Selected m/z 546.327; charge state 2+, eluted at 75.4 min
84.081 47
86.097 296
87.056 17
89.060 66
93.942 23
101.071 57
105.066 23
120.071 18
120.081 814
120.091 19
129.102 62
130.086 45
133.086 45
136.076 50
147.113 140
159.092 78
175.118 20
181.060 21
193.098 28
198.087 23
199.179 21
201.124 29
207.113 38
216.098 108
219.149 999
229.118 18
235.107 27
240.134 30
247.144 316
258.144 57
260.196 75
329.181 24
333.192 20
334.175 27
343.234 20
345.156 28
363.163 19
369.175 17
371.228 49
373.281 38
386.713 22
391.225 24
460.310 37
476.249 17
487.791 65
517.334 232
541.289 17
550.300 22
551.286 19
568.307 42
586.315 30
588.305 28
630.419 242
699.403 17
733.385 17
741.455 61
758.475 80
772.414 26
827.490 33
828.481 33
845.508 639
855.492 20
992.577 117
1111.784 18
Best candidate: VFSQLGSLLK
Conf.: confident
Mods: none; Elemental formula: C51H86N12O14; Theoretical neutral mass: 1090.6386 Da; Explained intensity: 84%; Bond coverage: 9 of 9; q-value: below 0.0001; Species: Bos taurus
Annotation: 147.113 is y1 +K, 260.196 is y2 +L, 373.281 is y3 +L, 460.310 is y4 +S, 517.334 is y5 +G, 630.419 is y6 +L, 758.475 is y7 +Q, 845.508 is y8 +S, 992.577 is y9 +F, 247.144 is b2 +VF, 334.175 is b3 +S, 129.102 is y1-H2O, 130.086 is y1-NH3, 741.455 is y7-NH3, 371.228 is y7-NH3²⁺, 828.481 is y8-NH3, 487.791 is y9-H2O²⁺, 219.149 is a2, 198.087 is internal SQ-H2O, 201.124 is internal SL, 207.113 is internal FS-CO, 216.098 is internal SQ, 235.107 is internal FS, 240.134 is internal LGS-H2O, 258.144 is internal LGS, 329.181 is internal SQL, 476.249 is internal FSQL, 84.081 is imm(K-NH3), 86.097 is imm(L/I), 101.071 is imm(Q), 120.081 is imm(F)

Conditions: Sampled organism(s): Bos taurus. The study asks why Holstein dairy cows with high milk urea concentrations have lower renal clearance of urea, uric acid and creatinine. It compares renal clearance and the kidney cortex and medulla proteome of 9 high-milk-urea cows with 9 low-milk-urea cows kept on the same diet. Experimental condition: strain: German Holstein; material: kidney cortex and medulla; medium: total mixed ration, 15% crude protein. Digestion: trypsin. For these measurements the instrument was Q Exactive HF.